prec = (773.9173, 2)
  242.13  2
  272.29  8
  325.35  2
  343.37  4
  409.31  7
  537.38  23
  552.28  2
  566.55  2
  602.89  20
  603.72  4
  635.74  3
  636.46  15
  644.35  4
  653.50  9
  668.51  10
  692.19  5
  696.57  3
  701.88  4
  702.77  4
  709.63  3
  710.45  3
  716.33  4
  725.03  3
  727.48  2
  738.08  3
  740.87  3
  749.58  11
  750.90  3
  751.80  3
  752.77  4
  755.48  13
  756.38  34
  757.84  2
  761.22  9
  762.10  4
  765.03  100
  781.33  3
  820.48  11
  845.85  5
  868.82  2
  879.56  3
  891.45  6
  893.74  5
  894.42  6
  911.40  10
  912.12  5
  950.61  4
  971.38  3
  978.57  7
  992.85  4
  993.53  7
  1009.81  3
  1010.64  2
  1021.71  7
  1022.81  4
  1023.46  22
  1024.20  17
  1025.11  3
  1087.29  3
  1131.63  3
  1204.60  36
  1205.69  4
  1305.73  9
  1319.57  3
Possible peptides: {"QLTPESAALVQSFR": "99%"}
Modified residues: none
Observed mass: 1545.820 Da
Order not fixed by the main ion series: Q1-L2, P4-E5, S12-R14
Fragment assignments:
409.31: y3+
537.38: y4+
636.46: y5+
749.58: y6+
820.48: y7+
891.45: y8+
978.57: y9+
1204.60: y11+
602.89: y11++
1305.73: y12+
653.50: y12++
242.13: b2+
343.37: b3+
727.48: b7+
911.40: b9+
325.35: b3-H2O+
552.28: b5-NH3+
781.33: b8-NH3+
894.42: b9-NH3+
993.53: b10-NH3+
765.03: precursor-H2O++
1205.69: y11+ isotope

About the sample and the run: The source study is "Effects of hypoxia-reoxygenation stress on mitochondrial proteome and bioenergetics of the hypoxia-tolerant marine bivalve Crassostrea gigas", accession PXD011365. The sample material stems from Magallana gigas. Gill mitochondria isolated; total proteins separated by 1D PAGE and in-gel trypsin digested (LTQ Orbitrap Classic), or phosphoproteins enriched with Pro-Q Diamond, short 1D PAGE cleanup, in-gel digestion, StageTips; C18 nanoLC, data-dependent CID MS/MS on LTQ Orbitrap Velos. Conditions of this sample: material: gill mitochondria. Digestion of the proteins employed trypsin. Peptide fragmentation: CID. Fragment tolerance: 0.5 m/z.